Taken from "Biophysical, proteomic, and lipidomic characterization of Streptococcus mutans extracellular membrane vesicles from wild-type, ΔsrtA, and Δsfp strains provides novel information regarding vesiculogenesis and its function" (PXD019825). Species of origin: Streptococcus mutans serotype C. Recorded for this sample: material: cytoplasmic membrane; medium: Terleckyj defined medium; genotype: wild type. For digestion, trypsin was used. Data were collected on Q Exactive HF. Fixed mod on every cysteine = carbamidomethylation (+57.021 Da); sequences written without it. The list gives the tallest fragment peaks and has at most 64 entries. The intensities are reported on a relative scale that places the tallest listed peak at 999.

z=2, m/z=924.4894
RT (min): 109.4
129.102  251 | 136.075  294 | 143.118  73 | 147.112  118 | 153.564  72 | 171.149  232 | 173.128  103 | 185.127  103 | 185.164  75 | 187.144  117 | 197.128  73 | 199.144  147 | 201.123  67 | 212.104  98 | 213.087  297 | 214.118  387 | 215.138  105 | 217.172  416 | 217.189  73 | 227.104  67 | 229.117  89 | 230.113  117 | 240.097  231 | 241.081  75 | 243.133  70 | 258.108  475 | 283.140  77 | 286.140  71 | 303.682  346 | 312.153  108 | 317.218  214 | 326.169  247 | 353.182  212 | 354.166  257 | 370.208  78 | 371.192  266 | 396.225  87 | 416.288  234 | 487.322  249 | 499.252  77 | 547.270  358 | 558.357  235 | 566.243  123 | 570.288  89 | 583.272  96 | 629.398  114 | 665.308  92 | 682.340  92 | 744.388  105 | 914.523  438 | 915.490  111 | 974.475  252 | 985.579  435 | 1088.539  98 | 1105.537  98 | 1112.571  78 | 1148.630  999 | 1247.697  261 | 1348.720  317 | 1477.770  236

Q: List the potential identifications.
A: {"QEIETVYAGDIAAAVGLK": 0.99}

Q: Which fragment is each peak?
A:
y1-H2O	129.102
immonium Y	136.075
y1	147.112
int(TV-CO)	173.128
int(IA)	185.127
int(TV)	201.123
int(AAA)	214.118
int(EI-CO)	215.138
int(DI)	229.117
a2	230.113
b2-H2O	240.097
b2-NH3	241.081
int(EI)	243.133
b2	258.108
int(GDI)	286.140
y3	317.218
b3-H2O	353.182
b3-NH3	354.166
b3	371.192
y4	416.288
y5	487.322
y6	558.357
b5-H2O	583.272
y7	629.398
b6-H2O	682.340
y10	914.523
parent-H2O²⁺	915.490
y11	985.579
y12	1148.630
y13	1247.697
y15	1477.770

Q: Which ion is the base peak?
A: Peak m/z 1148.630 -> y12: the last 12 residues (YAGDIAAAVGLK), charge 1+.

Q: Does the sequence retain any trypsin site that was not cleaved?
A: No site was missed.